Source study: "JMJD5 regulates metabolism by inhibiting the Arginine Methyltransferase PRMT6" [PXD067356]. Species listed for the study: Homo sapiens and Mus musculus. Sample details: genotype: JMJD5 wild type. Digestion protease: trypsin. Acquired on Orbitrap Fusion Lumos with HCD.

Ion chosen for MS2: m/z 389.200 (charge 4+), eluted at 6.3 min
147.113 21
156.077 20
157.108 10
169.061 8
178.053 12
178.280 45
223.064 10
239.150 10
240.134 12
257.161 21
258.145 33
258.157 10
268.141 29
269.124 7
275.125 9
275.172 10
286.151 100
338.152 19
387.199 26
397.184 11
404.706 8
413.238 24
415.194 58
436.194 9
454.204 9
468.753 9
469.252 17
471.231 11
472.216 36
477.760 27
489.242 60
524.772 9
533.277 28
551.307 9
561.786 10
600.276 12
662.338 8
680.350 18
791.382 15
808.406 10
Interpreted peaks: y(1) (147.113); y(2) (275.172); y(4) (469.252); y(7)++ (413.238); y(8)++ (477.760); b(2) (286.151); b(3) (415.194); b(4) (472.216); b(5) (600.276); y(2)-H2O (257.161); y(2)-NH3 (258.145); y(8)-H2O++ (468.753); y(9)-NH3++ (533.277); y(10)-NH3++ (561.786); b(2)-H2O (268.141); b(2)-NH3 (269.124); b(3)-H2O (397.184); b(4)-H2O (454.204); a(2) (258.157); a(3) (387.199)
Plausible peptides:
* REEGQESRLGHQK: near certain
PTMs: none
Calculated monoisotopic mass: 1552.7706 Da
Intensity explained: 62%
Order not fixed by the main ion series: R1-E2, S7-L9, G10-H11